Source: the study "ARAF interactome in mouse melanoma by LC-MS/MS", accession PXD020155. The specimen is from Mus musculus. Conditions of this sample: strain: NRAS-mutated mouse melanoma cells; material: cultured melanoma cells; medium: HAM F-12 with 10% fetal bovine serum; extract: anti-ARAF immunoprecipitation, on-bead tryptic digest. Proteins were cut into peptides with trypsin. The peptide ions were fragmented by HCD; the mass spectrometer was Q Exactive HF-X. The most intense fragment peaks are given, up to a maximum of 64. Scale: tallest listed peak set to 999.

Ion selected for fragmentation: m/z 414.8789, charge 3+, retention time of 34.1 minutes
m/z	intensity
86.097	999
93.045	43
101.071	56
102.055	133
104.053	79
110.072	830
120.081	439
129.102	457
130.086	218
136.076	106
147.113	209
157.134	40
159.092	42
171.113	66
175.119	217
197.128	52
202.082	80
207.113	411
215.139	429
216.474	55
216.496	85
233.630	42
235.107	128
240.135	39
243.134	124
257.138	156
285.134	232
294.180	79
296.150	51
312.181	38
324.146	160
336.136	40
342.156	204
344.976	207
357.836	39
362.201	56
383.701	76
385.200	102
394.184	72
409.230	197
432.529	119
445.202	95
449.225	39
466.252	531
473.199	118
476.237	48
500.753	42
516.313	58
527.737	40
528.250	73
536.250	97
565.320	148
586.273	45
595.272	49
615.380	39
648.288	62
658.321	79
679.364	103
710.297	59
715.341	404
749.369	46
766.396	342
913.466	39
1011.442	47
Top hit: LESFSNVGPHR
Est. probability: 0.99
Molecular formula: C54H83N17O17; Calculated monoisotopic mass: 1241.6153 Da; Precursor error: -0.3 ppm; Intensity explained: 55%; Backbone bonds with an ion: 9 of 10; Protein match: Calcineurin-binding protein cabin-1 (Cabin1, G3X8Q1); Species: Mus musculus; Measured neutral mass: 1241.615 Da
Fragment annotation:
86.097	999	imm(L/I)
93.045	43	?
101.071	56	?
102.055	133	imm(E)
104.053	79	?
110.072	830	imm(H)
120.081	439	imm(F)
129.102	457	?
130.086	218	?
136.076	106	?
147.113	209	?
157.134	40	?
159.092	42	?
171.113	66	?
175.119	217	y1
197.128	52	?
202.082	80	int. SN
207.113	411	int. SF-CO
215.139	429	a2
216.474	55	?
216.496	85	?
233.630	42	y4^2
235.107	128	int. SF
240.135	39	?
243.134	124	b2
257.138	156	?
285.134	232	?
294.180	79	?
296.150	51	?
312.181	38	y2
324.146	160	?
336.136	40	?
342.156	204	?
344.976	207	?
357.836	39	?
362.201	56	?
383.701	76	y7^2
385.200	102	?
394.184	72	?
409.230	197	y3
432.529	119	?
445.202	95	?
449.225	39	y4-NH3
466.252	531	y4
473.199	118	?
476.237	48	?
500.753	42	y9^2
516.313	58	?
527.737	40	?
528.250	73	?
536.250	97	?
565.320	148	y5
586.273	45	?
595.272	49	?
615.380	39	?
648.288	62	?
658.321	79	?
679.364	103	y6
710.297	59	?
715.341	404	?
749.369	46	y7-NH3
766.396	342	y7
913.466	39	y8
1011.442	47	?